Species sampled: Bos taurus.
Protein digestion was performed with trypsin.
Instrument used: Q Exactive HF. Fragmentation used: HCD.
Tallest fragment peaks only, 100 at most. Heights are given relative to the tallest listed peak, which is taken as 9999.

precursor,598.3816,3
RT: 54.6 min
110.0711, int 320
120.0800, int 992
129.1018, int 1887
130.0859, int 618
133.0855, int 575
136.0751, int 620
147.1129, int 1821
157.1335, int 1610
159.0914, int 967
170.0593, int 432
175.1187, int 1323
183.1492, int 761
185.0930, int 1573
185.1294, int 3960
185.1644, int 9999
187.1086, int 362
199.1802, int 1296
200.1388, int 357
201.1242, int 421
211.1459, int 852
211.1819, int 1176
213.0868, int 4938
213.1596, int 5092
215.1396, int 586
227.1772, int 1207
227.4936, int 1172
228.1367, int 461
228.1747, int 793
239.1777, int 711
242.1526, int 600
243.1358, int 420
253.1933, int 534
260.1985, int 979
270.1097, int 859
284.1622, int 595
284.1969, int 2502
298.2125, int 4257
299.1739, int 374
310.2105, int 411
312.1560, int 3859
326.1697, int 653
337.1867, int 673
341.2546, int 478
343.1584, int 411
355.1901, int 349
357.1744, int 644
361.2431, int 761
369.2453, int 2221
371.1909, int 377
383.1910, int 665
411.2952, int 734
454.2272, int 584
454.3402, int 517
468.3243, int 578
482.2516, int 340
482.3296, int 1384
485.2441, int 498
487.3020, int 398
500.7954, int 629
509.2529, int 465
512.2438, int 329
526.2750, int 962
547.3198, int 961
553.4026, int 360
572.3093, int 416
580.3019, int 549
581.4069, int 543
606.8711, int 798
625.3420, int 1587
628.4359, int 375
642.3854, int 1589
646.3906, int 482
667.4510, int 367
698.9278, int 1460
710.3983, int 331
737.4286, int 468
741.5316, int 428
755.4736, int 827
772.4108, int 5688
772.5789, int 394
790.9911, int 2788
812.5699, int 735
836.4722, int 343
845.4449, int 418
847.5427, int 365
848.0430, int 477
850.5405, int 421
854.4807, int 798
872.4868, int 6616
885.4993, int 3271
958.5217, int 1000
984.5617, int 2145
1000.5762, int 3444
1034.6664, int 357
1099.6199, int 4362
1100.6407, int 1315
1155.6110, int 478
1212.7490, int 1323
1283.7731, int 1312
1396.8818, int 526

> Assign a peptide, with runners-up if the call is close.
{"VLALLALVKPEVWTLK": "confident"}

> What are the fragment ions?
y1-H2O	129.1018
y1-NH3	130.0859
y1	147.1129
Imm-W	159.0914
a2	185.1644
b2	213.1596
y2	260.1985
b3	284.1969
int(LAL)	298.2125
int(PEV)	326.1697
int(LVK)	341.2546
y3	361.2431
int(LALL)	411.2952
y8++	500.7954
y4	547.3198
b6	581.4069
y10++	606.8711
y11++	642.3854
y5	646.3906
y12++	698.9278
y13++	755.4736
y14++	790.9911
y15++	847.5427
y15++ iso1	848.0430
y7-H2O	854.4807
y7	872.4868
y8	1000.5762
y10	1212.7490
y11	1283.7731
y12	1396.8818

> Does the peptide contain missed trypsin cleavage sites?
None present.

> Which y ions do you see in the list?
y1, y2, y3, y4, y5, y7, y8, y10, y11, y12, y13, y14 and y15.

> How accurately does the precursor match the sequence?
Using the theoretical m/z of 598.3815, one obtains an error of +0.2 ppm.

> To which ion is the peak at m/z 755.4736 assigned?
The peak at m/z 755.4736 is the ion y13++, which here means the last 13 residues (LLALVKPEVWTLK), charge 2+.